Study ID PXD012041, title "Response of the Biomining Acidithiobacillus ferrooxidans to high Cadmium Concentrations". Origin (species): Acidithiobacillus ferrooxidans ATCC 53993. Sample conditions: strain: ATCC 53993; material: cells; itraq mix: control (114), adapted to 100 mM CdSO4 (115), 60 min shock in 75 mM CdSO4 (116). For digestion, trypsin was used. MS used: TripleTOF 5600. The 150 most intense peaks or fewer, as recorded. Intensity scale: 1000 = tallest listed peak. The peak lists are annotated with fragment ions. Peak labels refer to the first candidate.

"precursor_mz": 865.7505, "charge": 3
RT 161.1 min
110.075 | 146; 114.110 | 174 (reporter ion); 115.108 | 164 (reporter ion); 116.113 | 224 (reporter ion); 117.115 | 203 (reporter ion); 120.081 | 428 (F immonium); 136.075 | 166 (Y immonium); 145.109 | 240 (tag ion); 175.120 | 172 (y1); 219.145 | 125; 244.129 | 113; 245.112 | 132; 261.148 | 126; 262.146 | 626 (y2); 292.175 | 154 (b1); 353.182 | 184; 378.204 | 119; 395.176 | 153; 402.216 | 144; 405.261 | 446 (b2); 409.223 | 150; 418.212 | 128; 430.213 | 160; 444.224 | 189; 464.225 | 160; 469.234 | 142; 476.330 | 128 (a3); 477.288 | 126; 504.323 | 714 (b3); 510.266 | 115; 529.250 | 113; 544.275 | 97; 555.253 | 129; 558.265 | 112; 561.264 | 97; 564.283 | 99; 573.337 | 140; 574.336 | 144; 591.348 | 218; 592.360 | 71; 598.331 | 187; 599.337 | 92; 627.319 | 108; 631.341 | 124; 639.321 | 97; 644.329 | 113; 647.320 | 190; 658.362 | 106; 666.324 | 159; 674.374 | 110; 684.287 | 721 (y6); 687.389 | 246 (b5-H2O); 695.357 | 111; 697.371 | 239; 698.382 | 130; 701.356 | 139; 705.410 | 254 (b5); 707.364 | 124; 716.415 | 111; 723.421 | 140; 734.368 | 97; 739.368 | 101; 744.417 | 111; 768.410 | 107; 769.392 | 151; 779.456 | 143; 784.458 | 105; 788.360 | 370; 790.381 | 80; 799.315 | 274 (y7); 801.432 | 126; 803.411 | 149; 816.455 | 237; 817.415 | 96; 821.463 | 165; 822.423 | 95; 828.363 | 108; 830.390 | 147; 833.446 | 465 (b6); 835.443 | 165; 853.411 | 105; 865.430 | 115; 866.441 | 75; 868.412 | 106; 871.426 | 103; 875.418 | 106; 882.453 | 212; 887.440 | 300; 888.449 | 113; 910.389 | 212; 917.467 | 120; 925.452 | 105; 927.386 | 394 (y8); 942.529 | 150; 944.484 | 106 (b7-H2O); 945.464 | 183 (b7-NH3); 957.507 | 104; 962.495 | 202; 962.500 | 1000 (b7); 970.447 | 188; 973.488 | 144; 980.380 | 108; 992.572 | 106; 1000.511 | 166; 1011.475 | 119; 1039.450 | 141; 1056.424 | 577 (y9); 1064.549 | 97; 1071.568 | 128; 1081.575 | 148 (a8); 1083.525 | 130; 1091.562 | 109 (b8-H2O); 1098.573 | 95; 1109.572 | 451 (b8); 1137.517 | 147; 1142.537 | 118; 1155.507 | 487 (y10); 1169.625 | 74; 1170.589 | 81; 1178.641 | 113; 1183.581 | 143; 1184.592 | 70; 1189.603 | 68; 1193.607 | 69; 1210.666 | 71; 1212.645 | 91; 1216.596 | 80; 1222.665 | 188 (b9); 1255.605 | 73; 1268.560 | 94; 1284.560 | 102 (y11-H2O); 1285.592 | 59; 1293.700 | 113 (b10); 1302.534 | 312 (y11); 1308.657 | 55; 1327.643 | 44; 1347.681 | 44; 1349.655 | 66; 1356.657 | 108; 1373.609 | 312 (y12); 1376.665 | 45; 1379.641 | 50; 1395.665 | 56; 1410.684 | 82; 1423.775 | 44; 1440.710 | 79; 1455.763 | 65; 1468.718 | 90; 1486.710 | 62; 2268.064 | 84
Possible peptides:
- [iTRAQ4plex]-FLVSNQEFLAFVEQDGYSDSR 99%
Modifications: an iTRAQ 4-plex tag on the N-terminus | Calculated mass: 2594.2411 Da | Precursor mass error: -4.4 ppm | Matched intensity: 42% | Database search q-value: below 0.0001 | Protein match: 5-histidylcysteine sulfoxide synthase (DN052_07005, A0A2W1KK72) | Precursor neutral mass: 2594.230 Da | Stretches of unproven order: S4-N5, G16-D19